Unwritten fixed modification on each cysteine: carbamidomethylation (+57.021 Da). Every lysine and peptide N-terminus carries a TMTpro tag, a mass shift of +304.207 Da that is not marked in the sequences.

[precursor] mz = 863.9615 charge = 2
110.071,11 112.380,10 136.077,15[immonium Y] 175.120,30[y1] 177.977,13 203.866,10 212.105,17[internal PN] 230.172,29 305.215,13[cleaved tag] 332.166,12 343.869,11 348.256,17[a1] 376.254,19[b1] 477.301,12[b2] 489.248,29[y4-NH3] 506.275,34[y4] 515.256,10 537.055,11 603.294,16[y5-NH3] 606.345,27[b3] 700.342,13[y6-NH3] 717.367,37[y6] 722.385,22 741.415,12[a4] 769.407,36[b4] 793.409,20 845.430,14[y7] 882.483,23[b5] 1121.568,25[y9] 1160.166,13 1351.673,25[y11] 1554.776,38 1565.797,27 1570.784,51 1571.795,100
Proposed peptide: ATEYLQPNPAYR 99%
Chemical formula: C72[13C]7H120N18[15N]2O23; Calculated mass: 1725.9011 Da; Mass error: +4.3 ppm; Intensity explained: 52%; Bonds covered: 8 of 11; Protein's organism: Mus musculus; Residues whose order the peaks leave open: P7-N8, P9-Y11

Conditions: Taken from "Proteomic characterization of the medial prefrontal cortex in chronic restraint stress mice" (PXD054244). Origin (species): Mus musculus. The sample: material: medial prefrontal cortex. enzyme=trypsin. The mass spectrometer was Orbitrap Fusion Lumos.